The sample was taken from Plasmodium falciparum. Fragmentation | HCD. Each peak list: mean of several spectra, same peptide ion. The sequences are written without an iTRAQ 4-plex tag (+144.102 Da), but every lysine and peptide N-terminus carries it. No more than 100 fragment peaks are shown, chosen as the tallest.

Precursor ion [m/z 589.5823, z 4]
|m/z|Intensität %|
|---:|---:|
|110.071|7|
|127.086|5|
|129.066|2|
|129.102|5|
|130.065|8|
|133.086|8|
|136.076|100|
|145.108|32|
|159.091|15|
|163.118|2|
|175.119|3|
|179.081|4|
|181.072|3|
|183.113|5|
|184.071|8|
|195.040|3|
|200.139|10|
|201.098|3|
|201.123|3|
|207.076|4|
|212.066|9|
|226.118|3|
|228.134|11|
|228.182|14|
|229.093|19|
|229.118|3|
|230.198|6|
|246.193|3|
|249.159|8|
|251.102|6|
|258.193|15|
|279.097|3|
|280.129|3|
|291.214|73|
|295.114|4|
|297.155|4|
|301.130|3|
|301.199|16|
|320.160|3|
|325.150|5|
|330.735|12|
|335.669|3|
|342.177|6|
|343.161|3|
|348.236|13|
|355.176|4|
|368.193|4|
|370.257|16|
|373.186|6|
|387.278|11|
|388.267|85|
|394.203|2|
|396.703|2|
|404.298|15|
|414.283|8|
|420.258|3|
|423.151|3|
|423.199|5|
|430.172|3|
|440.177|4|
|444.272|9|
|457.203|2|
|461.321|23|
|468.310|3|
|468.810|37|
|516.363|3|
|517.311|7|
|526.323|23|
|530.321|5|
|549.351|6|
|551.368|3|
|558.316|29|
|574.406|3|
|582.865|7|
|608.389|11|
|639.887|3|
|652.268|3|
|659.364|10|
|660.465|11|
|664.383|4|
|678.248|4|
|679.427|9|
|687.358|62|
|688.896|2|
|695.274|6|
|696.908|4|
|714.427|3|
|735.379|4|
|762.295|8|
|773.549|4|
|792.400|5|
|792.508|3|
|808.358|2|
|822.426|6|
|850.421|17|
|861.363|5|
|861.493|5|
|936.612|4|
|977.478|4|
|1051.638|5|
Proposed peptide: LWNEYINNIDYIKPK, near certain, 99%
Modifications: only the fixed ones
Molecular formula: C103[13C]9H171N24[15N]3O28
Monoisotopic mass: 2354.3000 Da
Order not shown by the fragments: none
Annotation:
| m/z | ion |
|---|---|
| 136.076 | Imm-Y |
| 145.108 | tag ion |
| 159.091 | Imm-W |
| 200.139 | int(IN-CO) |
| 201.098 | int(NN-CO) |
| 201.123 | int(ID-CO) |
| 228.134 | int(IN) |
| 229.093 | int(NN) |
| 229.118 | int(ID) |
| 230.198 | a1 |
| 251.102 | int(DY-CO) |
| 258.193 | b1 |
| 279.097 | int(DY) |
| 291.214 | y1 |
| 301.130 | int(WN) |
| 330.735 | y3++ |
| 342.177 | int(INN) |
| 343.161 | int(NID) |
| 370.257 | y2-H2O |
| 387.278 | y4++ |
| 388.267 | y2 |
| 430.172 | int(WNE) |
| 444.272 | b2 |
| 457.203 | int(NNID) |
| 468.810 | y5++ |
| 526.323 | y6++ |
| 530.321 | a3 |
| 549.351 | int(YIK) |
| 558.316 | b3 |
| 582.865 | y7++ |
| 639.887 | y8++ |
| 659.364 | a4 |
| 660.465 | y3 |
| 664.383 | int(DYIK) |
| 687.358 | b4 |
| 696.908 | y9++ |
| 773.549 | y4 |
| 822.426 | a5 |
| 850.421 | b5 |
| 936.612 | y5 |
| 1051.638 | y6 |